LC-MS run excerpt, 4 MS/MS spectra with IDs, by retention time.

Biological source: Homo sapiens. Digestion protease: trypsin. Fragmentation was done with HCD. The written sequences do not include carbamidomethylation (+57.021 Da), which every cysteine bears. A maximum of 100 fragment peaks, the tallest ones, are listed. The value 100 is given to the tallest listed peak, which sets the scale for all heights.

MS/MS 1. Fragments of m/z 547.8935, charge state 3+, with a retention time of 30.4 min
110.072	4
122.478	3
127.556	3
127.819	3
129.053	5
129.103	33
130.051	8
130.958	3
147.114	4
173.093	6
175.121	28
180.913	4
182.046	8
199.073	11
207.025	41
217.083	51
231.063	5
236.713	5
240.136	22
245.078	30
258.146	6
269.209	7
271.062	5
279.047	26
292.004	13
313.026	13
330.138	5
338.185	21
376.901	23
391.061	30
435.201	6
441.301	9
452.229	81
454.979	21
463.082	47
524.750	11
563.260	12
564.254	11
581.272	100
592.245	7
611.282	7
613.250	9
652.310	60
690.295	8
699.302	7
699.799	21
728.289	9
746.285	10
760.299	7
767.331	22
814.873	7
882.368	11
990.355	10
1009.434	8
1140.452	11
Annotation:
| m/z | ion |
|---|---|
| 175.121 | y1 |
| 338.185 | y2 |
| 452.229 | y3 |
| 581.272 | y4 |
| 652.310 | y5 |
| 767.331 | y6 |
| 882.368 | y7 |
| 1140.452 | y9 |
| 699.302 | y11^2 |
| 245.078 | b2 |
| 760.299 | b6 |
| 990.355 | b8 |
| 435.201 | y3-17 |
| 563.260 | y4-18 |
| 564.254 | y4-17 |
| 690.295 | y11-18^2 |
| 613.250 | b5-18 |
| 217.083 | a2 |
| 231.063 | internal-DD |
| 240.136 | internal-EK-18 |
| 258.146 | internal-EK |
Assignment: N[+0.9840]EEKEEDDAENYR, probability 0.99
PTMs: deamidation on N1
Cleavages seen: 9 of 12
From protein: Dimethyladenosine transferase 1, mitochondrial (TFB1M, Q8WVM0)

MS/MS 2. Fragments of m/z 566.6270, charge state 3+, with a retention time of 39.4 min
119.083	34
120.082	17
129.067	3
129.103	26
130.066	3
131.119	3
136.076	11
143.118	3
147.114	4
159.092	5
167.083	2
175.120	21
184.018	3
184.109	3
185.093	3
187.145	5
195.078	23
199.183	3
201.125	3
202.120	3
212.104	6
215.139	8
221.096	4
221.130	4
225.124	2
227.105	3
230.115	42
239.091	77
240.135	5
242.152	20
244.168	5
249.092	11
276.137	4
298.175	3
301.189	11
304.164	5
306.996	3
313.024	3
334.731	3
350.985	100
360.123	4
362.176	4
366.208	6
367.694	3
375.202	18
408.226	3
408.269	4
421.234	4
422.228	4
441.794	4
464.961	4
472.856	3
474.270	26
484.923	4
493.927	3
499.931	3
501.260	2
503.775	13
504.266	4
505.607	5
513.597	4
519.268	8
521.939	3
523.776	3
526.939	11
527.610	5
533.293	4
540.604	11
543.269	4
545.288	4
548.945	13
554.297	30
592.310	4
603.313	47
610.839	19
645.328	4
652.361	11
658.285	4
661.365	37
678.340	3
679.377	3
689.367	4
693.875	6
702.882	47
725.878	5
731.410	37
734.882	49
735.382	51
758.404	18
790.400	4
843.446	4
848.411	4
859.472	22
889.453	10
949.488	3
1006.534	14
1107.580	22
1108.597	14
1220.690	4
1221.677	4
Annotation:
| m/z | ion |
|---|---|
| 175.120 | y1 |
| 304.164 | y2 |
| 375.202 | y3 |
| 474.270 | y4 |
| 603.313 | y5 |
| 731.410 | y6 |
| 366.208 | y6^2 |
| 859.472 | y7 |
| 1006.534 | y8 |
| 503.775 | y8^2 |
| 1107.580 | y9 |
| 554.297 | y9^2 |
| 610.839 | y10^2 |
| 661.365 | y11^2 |
| 734.882 | y12^2 |
| 230.115 | b2 |
| 421.234 | y7-18^2 |
| 545.288 | y9-18^2 |
| 652.361 | y11-18^2 |
| 702.882 | y12-64^2 |
| 725.878 | y12-18^2 |
| 790.400 | y13-17^2 |
| 212.104 | b2-18 |
| 360.123 | b3-17 |
| 202.120 | a2 |
| 362.176 | internal-M[+15.9949]TL |
| 120.082 | imm. F |
| 735.382 | y12^2+i |
Assignment: TQM[+15.9949]TLTFQKEVAER, probability 0.99
PTMs: oxidation on M3
Cleavages seen: 12 of 13
From protein: Dimethyladenosine transferase 1, mitochondrial (TFB1M, Q8WVM0)

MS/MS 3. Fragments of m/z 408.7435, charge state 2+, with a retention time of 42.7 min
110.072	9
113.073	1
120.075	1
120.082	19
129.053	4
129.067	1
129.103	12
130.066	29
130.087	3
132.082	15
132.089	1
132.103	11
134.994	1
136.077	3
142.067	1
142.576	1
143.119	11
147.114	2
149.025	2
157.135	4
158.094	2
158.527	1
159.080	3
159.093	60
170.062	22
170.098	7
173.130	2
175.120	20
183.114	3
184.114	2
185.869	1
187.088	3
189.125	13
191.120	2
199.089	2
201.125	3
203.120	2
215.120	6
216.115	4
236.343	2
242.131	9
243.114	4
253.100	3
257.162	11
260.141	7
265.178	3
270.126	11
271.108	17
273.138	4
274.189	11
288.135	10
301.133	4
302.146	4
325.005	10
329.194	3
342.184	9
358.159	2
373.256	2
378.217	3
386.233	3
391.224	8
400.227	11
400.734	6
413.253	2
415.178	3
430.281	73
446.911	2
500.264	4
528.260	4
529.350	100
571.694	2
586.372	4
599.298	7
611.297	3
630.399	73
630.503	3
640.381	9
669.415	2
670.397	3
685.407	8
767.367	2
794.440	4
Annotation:
| m/z | ion |
|---|---|
| 175.120 | y1 |
| 274.189 | y2 |
| 373.256 | y3 |
| 430.281 | y4 |
| 529.350 | y5 |
| 265.178 | y5^2 |
| 630.399 | y6 |
| 288.135 | b2 |
| 158.094 | y1-17 |
| 257.162 | y2-17 |
| 413.253 | y4-17 |
| 270.126 | b2-18 |
| 260.141 | a2 |
| 400.227 | p-17^2 |
| 173.130 | internal-TV-28 |
| 183.114 | internal-TV-18 |
| 201.125 | internal-TV |
| 159.093 | imm. W |
Assignment: WTVGVVR, probability 0.99
PTMs: none
Cleavages seen: 6 of 6
From protein: E3 ubiquitin-protein ligase TRIM69 (TRIM69, Q86WT6)

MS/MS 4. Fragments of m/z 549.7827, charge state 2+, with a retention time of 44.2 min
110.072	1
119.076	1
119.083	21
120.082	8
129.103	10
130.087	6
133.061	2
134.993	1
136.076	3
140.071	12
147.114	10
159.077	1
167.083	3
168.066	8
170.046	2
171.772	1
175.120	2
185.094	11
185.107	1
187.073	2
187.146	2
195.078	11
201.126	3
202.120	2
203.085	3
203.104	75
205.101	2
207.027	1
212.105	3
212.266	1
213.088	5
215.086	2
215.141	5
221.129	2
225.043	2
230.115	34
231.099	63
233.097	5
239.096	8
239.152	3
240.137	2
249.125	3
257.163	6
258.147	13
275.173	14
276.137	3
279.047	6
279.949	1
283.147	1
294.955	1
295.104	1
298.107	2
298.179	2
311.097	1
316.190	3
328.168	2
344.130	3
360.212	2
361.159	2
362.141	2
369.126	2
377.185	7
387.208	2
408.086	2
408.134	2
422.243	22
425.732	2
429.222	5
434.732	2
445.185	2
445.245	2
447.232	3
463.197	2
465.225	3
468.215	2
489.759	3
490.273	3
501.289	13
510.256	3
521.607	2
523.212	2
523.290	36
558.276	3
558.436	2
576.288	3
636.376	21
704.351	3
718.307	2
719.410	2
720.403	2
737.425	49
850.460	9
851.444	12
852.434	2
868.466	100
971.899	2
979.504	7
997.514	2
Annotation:
| m/z | ion |
|---|---|
| 147.114 | y1 |
| 275.173 | y2 |
| 422.243 | y3 |
| 523.290 | y4 |
| 636.376 | y5 |
| 737.425 | y6 |
| 868.466 | y7 |
| 434.732 | y7^2 |
| 997.514 | y8 |
| 231.099 | b2 |
| 362.141 | b3 |
| 129.103 | y1-18 |
| 130.087 | y1-17 |
| 257.163 | y2-18 |
| 258.147 | y2-17 |
| 719.410 | y6-18 |
| 720.403 | y6-17 |
| 360.212 | y6-18^2 |
| 850.460 | y7-18 |
| 851.444 | y7-17 |
| 425.732 | y7-18^2 |
| 979.504 | y8-18 |
| 213.088 | b2-18 |
| 344.130 | b3-18 |
| 203.104 | a2 |
| 187.146 | internal-TL-28 |
| 205.101 | internal-MT-28 |
| 215.086 | internal-MT-18 |
| 215.141 | internal-TL |
| 221.129 | internal-TF-28 |
| 233.097 | internal-MT |
| 249.125 | internal-TF |
| 276.137 | internal-FQ |
| 298.179 | internal-TLT-18 |
| 316.190 | internal-TLT |
| 377.185 | internal-TFQ |
| 447.232 | internal-MTLT |
| 490.273 | internal-LTFQ |
| 120.082 | imm. F |
Assignment: TQ[+0.9840]MTLTFQK, probability 0.99
PTMs: deamidation on Q2
Cleavages seen: 8 of 8
From protein: Dimethyladenosine transferase 1, mitochondrial (TFB1M, Q8WVM0)